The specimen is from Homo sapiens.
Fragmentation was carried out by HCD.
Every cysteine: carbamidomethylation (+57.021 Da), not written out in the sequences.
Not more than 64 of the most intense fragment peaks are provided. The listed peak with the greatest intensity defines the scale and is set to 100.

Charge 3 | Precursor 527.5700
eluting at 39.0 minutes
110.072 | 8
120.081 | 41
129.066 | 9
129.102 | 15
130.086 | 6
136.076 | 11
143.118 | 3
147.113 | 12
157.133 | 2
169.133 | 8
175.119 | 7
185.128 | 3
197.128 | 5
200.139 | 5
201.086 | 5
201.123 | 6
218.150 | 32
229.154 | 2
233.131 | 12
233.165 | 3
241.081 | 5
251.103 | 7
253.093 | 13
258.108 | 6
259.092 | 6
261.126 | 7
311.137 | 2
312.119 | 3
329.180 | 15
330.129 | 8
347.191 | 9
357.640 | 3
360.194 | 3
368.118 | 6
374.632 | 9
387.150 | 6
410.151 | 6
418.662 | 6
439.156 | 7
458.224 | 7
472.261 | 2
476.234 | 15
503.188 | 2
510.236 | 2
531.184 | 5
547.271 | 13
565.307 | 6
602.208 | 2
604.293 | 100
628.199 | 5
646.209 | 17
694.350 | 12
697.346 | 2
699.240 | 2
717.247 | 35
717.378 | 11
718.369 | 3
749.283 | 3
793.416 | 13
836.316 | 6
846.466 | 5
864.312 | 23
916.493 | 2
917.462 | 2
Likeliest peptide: DYDHDAFLGAEEAK
Match confidence: 90%
Elemental formula: C69H97N17O26 | Calculated mass: 1579.6791 Da | Matched intensity: 78% | Bonds covered: 10 of 13
Peak annotations: 147.11 = y1 | 218.15 = y2 | 347.19 = y3 | 476.23 = y4 | 547.27 = y5 | 604.29 = y6 | 717.38 = y7 | 531.18 = b4 | 646.21 = b5 | 717.25 = b6 | 864.31 = b7 | 129.10 = y1-18 | 130.09 = y1-17 | 200.14 = y2-18 | 201.12 = y2-17 | 329.18 = y3-18 | 458.22 = y4-18 | 628.20 = b5-18 | 699.24 = b6-18 | 251.10 = a2 | 503.19 = a4 | 836.32 = a7 | 129.07 = int GA | 201.09 = int AE | 241.08 = int EE-18 | 253.09 = int DH | 258.11 = int GAE | 259.09 = int EE | 312.12 = int AEE-18 | 330.13 = int AEE | 368.12 = int DHD | 387.15 = int GAEE | 439.16 = int DHDA | 110.07 = H immonium | 120.08 = F immonium | 136.08 = Y immonium